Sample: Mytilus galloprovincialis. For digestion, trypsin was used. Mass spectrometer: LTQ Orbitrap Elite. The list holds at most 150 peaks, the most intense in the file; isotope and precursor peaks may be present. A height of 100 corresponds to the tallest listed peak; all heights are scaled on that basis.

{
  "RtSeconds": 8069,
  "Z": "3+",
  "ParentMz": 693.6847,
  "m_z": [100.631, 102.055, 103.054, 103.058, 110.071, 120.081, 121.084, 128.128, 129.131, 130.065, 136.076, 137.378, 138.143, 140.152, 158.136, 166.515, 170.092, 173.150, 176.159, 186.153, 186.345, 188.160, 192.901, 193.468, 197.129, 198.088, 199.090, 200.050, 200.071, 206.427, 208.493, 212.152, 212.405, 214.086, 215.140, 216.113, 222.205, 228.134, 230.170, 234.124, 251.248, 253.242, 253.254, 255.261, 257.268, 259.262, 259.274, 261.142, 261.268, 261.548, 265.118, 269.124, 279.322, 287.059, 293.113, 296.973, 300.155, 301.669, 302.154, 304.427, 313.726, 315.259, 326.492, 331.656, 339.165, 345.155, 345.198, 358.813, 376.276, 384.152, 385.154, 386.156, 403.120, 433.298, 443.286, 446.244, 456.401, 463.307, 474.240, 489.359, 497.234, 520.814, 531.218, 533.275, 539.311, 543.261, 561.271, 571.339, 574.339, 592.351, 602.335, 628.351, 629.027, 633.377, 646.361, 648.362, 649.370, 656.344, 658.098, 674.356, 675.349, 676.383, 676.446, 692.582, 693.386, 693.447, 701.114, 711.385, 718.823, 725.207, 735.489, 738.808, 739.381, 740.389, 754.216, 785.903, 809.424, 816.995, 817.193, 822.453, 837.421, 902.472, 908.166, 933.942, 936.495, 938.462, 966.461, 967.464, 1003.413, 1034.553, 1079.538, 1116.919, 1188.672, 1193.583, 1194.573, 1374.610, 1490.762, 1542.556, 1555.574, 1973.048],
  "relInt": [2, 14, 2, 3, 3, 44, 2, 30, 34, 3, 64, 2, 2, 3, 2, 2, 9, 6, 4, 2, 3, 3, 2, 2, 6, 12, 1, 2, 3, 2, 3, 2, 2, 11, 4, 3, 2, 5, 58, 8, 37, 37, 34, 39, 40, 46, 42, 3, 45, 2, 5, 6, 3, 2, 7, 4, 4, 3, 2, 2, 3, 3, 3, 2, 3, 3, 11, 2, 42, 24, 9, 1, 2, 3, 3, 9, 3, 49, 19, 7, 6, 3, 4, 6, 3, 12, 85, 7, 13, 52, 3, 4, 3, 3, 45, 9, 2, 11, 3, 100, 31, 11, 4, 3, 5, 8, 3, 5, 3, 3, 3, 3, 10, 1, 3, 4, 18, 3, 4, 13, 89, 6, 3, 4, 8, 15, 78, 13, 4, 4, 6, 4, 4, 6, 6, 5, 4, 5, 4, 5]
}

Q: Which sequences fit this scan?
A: (tmt)-DESLYEINFM(ox)ESK(tmt) (confident, 99%)

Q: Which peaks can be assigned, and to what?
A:
- b4, 674.356
- b5, 837.421
- b3, 561.271
- b6, 966.461
- immonium Y, 136.076
- tag ion, 230.170
- y3, 592.351
- y2, 463.307
- a4, 646.361
- immonium F, 120.081
- y1, 376.276
- reporter ion, 129.131
- reporter ion, 128.128
- b2, 474.240
- a5, 809.424
- a6, 938.462
- immonium E, 102.055
- b6 13C, 967.464
- y5-64, 822.453
- y3-18, 574.339
- b3-18, 543.261
- b1, 345.198
- b4-18, 656.344
- y4, 739.381
- a2, 446.244
- y6-64, 936.495
- int YE, 293.113
- a3, 533.275
- b8, 1193.583
- b7, 1079.538
- int YE-28, 265.118
- int IN, 228.134
- immonium E 13C, 103.058
- immonium F 13C, 121.084
- y4 13C, 740.389

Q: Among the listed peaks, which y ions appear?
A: y1, y2, y3 and y4.

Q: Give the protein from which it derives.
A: Dolichyl-diphosphooligosaccharide--protein glycosyltransferase subunit 2 (MGAL_10B046486, A0A8B6DX16), residues 325 to 337.

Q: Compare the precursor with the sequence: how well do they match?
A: The calculated m/z is 693.6834, so the error is +1.9 ppm.

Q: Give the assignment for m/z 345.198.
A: Peak at m/z 345.198, assigned b1: the first residue (D), charge 1+.